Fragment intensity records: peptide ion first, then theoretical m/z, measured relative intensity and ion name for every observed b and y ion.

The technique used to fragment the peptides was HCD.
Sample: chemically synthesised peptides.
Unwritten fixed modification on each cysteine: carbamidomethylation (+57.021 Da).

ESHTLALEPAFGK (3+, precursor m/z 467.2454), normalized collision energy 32
147.113|0.05 = y1,
204.134|0.22 = y2,
211.624|0.01 = y4²⁺,
228.098|0.01 = b4²⁺,
260.150|0.46 = y5²⁺,
284.640|0.01 = b5²⁺,
320.158|0.01 = b6²⁺,
351.203|0.40 = y3,
354.141|0.05 = b3,
376.701|0.01 = b7²⁺,
422.240|0.24 = y4,
441.222|0.01 = b8²⁺,
455.188|0.10 = b4,
519.293|1.00 = y5,
568.273|0.13 = b5,
639.310|0.49 = b6,
648.335|0.07 = y6,
752.394|0.14 = b7,
761.419|0.02 = y7,
832.456|0.01 = y8,
881.436|0.02 = b8

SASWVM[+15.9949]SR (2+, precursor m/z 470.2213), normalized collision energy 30
159.076|0.45 = b2,
175.119|0.08 = y1,
254.631|0.02 = y4²⁺,
262.151|0.09 = y2,
347.671|0.10 = y5²⁺,
391.187|0.07 = y6²⁺,
409.186|0.36 = y3,
508.255|1.00 = y4,
694.334|0.39 = y5,
781.366|0.59 = y6,
852.403|0.02 = y7

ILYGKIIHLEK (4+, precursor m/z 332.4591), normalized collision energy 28
147.113|0.50 = y1,
227.175|0.07 = b2,
263.653|0.13 = y4²⁺,
276.155|0.28 = y2,
313.199|0.03 = y8³⁺,
320.195|0.08 = y5²⁺,
367.554|0.33 = y9³⁺,
376.737|0.08 = y6²⁺,
389.239|0.42 = y3,
390.239|0.11 = b3,
405.248|0.09 = y10³⁺,
440.784|0.26 = y7²⁺,
469.295|0.95 = y8²⁺,
469.795|0.58 = b8²⁺,
526.298|0.76 = y4,
550.827|0.99 = y9²⁺,
575.355|0.17 = b5,
607.369|0.05 = y10²⁺,
639.382|0.79 = y5,
752.466|1.00 = y6,
880.561|0.08 = y7,
937.583|0.18 = y8,
938.582|0.10 = b8

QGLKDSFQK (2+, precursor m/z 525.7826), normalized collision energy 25
147.113|0.89 = y1,
186.087|0.14 = b2,
275.171|0.21 = y2,
299.171|0.26 = b3,
376.701|0.11 = y6²⁺,
422.240|0.08 = y3,
433.243|0.13 = y7²⁺,
452.730|0.21 = b8²⁺,
461.753|0.32 = y8²⁺,
509.272|1.00 = y4,
542.293|0.23 = b5,
624.299|0.68 = y5,
629.325|0.03 = b6,
752.394|0.50 = y6,
776.394|0.32 = b7,
865.478|0.21 = y7,
904.452|0.43 = b8,
922.499|0.20 = y8

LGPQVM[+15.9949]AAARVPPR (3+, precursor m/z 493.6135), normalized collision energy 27
171.113|0.14 = b2,
175.119|0.03 = y1,
268.166|0.01 = b3,
348.219|0.02 = y6²⁺,
369.224|0.06 = y3,
383.738|0.05 = y7²⁺,
396.224|0.02 = b4,
419.256|0.10 = y8²⁺,
468.293|0.02 = y4,
492.774|0.57 = y9²⁺,
495.293|0.02 = b5,
542.308|0.92 = y10²⁺,
606.338|0.79 = y11²⁺,
654.864|0.76 = y12²⁺,
683.375|1.00 = y13²⁺

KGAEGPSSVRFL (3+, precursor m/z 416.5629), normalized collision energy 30
132.102|0.58 = y1,
186.124|0.01 = b2,
193.605|0.01 = b4²⁺,
222.116|0.01 = b5²⁺,
257.161|0.03 = b3,
267.674|0.02 = y4²⁺,
270.642|0.01 = b6²⁺,
279.170|0.04 = y2,
311.190|0.02 = y5²⁺,
314.158|0.02 = b7²⁺,
386.203|0.08 = b4,
403.232|0.08 = y7²⁺,
407.209|0.01 = b9²⁺,
435.271|0.32 = y3,
443.225|1.00 = b5,
485.259|0.07 = b10²⁺,
534.340|0.34 = y4,
558.793|0.02 = b11²⁺,
560.293|0.07 = y11²⁺,
621.372|0.54 = y5,
627.310|0.06 = b7,
708.404|0.46 = y6,
714.342|0.04 = b8,
805.457|0.01 = y7,
862.478|0.01 = y8

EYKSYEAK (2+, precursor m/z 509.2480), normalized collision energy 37
147.113|0.70 = y1,
218.150|0.93 = y2,
293.113|0.08 = b2,
347.193|0.20 = y3,
363.195|0.09 = y6²⁺,
444.727|0.02 = y7²⁺,
508.240|0.14 = b4,
510.256|0.23 = y4,
597.288|1.00 = y5,
671.304|0.03 = b5,
725.383|0.47 = y6,
800.346|0.03 = b6

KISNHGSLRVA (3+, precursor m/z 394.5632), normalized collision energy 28
290.664|0.12 = b5²⁺,
319.174|0.03 = b6²⁺,
345.224|0.02 = y3,
370.214|0.23 = y7²⁺,
427.236|0.10 = y8²⁺,
443.261|0.03 = b4,
458.309|0.08 = y4,
470.752|0.60 = y9²⁺,
527.294|1.00 = y10²⁺,
545.341|0.20 = y5,
602.362|0.54 = y6,
739.421|0.03 = y7

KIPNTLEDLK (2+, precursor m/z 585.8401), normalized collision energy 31
147.113|0.05 = y1,
242.186|0.12 = b2,
260.197|0.18 = y2,
375.224|0.02 = y3,
456.245|0.04 = b8²⁺,
465.251|0.28 = y8²⁺,
504.266|0.03 = y4,
521.793|0.02 = y9²⁺,
617.350|0.02 = y5,
718.398|0.06 = y6,
832.441|0.06 = y7,
911.483|0.11 = b8,
929.494|1.00 = y8,
1042.578|0.05 = y9

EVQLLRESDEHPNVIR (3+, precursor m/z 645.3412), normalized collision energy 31
175.119|0.06 = y1,
229.118|0.03 = b2,
288.203|0.01 = y2,
299.687|0.16 = y5²⁺,
357.177|0.04 = b3,
368.217|0.09 = y6²⁺,
387.271|0.02 = y3,
432.738|0.16 = y7²⁺,
470.261|0.01 = b4,
490.251|0.01 = y8²⁺,
501.314|0.06 = y4,
533.767|0.03 = y9²⁺,
598.367|1.00 = y5,
668.828|0.13 = b11²⁺,
676.339|0.04 = y11²⁺,
717.355|0.01 = b12²⁺,
732.881|0.08 = y12²⁺,
735.426|0.04 = y6,
739.446|0.01 = b6,
774.376|0.02 = b13²⁺,
789.423|0.14 = y13²⁺,
823.910|0.02 = b14²⁺,
853.453|0.35 = y14²⁺,
864.469|0.03 = y7,
868.489|0.02 = b7,
880.452|0.02 = b15²⁺,
902.987|0.01 = y15²⁺,
955.521|0.01 = b8,
979.496|0.01 = y8,
1066.528|0.01 = y9,
1070.548|0.26 = b9,
1199.590|0.25 = b10,
1336.649|0.04 = b11

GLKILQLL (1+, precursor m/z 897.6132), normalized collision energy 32
132.102|0.02 = y1,
171.113|0.02 = b2,
245.186|0.04 = y2,
299.208|0.23 = b3,
373.245|0.03 = y3,
412.292|1.00 = b4,
486.329|0.02 = y4,
525.376|0.47 = b5,
599.413|0.02 = y5,
653.434|0.37 = b6,
727.508|0.07 = y6,
766.519|0.35 = b7

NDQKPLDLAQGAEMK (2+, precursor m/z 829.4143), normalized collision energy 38
147.113|0.51 = y1,
230.077|0.80 = b2,
278.153|0.54 = y2,
358.136|0.63 = b3,
407.196|0.17 = y3,
424.221|0.17 = y8²⁺,
478.233|0.16 = y4,
535.254|0.51 = y5,
583.283|0.06 = b5,
663.313|0.24 = y6,
696.367|0.06 = b6,
734.350|0.40 = y7,
811.394|0.16 = b7,
847.434|0.34 = y8,
962.461|0.27 = y9,
1075.545|0.15 = y10,
1172.598|1.00 = y11